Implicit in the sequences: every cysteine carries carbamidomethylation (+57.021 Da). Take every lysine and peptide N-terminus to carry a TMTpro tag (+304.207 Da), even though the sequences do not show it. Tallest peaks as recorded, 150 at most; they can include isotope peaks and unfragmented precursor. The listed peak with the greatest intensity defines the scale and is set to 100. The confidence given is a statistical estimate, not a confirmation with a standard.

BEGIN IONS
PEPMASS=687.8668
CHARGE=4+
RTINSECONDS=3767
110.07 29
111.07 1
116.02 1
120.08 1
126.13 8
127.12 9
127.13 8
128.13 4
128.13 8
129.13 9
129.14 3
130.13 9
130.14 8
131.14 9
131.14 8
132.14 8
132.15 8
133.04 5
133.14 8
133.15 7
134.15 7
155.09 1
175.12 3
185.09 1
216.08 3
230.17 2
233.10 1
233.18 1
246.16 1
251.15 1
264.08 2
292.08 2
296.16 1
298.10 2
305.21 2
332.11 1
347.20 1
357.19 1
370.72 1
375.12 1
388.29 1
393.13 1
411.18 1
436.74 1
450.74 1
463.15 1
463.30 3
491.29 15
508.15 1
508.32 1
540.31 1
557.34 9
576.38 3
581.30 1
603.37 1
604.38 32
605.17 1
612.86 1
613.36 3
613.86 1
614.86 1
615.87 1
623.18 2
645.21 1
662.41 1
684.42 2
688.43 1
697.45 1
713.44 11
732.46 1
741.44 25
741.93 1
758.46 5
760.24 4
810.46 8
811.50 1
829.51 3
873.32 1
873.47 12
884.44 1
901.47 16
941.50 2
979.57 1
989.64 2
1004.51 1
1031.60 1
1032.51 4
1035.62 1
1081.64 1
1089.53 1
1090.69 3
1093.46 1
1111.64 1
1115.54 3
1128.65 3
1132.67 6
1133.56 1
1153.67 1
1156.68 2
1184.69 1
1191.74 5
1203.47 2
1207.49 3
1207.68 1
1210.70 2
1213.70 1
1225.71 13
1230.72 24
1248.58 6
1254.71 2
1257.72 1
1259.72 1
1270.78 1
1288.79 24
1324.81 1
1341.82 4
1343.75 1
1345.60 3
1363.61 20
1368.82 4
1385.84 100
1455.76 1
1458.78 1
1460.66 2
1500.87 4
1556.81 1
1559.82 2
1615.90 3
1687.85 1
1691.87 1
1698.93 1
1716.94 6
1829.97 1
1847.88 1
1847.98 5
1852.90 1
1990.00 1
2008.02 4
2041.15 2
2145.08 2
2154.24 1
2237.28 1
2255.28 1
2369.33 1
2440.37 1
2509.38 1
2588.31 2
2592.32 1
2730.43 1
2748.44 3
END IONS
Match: WLHCMTDDPPTTKPLTAR [firm]
PTMs: only the fixed ones
Elemental formula: C109[13C]14H196N28[15N]4O34S2
Share of listed intensity explained: 79%
Bond coverage: 16 of 17
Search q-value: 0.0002
Precursor neutral mass: 2747.438 Da
Residues whose order the peaks leave open: P14-L15
Fragment matches: 110.07 -> imm H; 111.07 -> imm H 13C; 126.13 -> reporter; 127.12 -> reporter; 127.13 -> reporter; 128.13 -> reporter; 128.13 -> reporter; 129.13 -> reporter; 129.14 -> reporter; 130.13 -> reporter; 130.14 -> reporter; 131.14 -> reporter; 131.14 -> reporter; 132.14 -> reporter; 132.15 -> reporter; 133.04 -> imm C(cam); 133.14 -> reporter; 133.15 -> reporter; 134.15 -> reporter; 175.12 -> y1; 233.10 -> internal MT; 246.16 -> y2; 251.15 -> internal LH; 264.08 -> internal CM-CO; 292.08 -> internal CM; 296.16 -> internal PPT; 298.10 -> internal HC; 305.21 -> intact tag; 332.11 -> internal TDD; 347.20 -> y3; 375.12 -> internal CMT-H2O; 393.13 -> internal CMT; 411.18 -> internal LHC; 463.15 -> internal MTDD; 463.30 -> a1; 491.29 -> b1; 508.15 -> internal CMTD; 540.31 -> y5-NH3; 557.34 -> y5; 576.38 -> a2; 604.38 -> b2; 684.42 -> y10-H2O++; 713.44 -> a3; 732.46 -> internal PTTK; 741.44 -> b3; 829.51 -> internal PPTTK; 873.47 -> a4; 901.47 -> b4; 989.64 -> y6; 1004.51 -> y15++; 1032.51 -> b5; 1090.69 -> y7; 1115.54 -> b6-H2O; 1133.56 -> b6; 1191.74 -> y8; 1248.58 -> b7; 1270.78 -> y9-H2O; 1288.79 -> y9; 1345.60 -> b8-H2O; 1363.61 -> b8; 1368.82 -> y10-NH3; 1385.84 -> y10; 1460.66 -> b9; 1500.87 -> y11; 1615.90 -> y12; 1698.93 -> y13-H2O; 1716.94 -> y13; 1829.97 -> y14-H2O; 1847.98 -> y14; 1990.00 -> y15-H2O; 2008.02 -> y15; 2145.08 -> y16; 2748.44 -> parent

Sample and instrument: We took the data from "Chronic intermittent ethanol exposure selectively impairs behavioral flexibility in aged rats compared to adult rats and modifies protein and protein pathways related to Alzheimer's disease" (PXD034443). Species: Rattus norvegicus. Conditions of this sample: material: hippocampus; time: young adult (8 weeks old at start); tmt mix: ethanol gavage and water gavage rats; fraction: 12. Protein digestion was performed with trypsin. Instrument used: Q Exactive HF.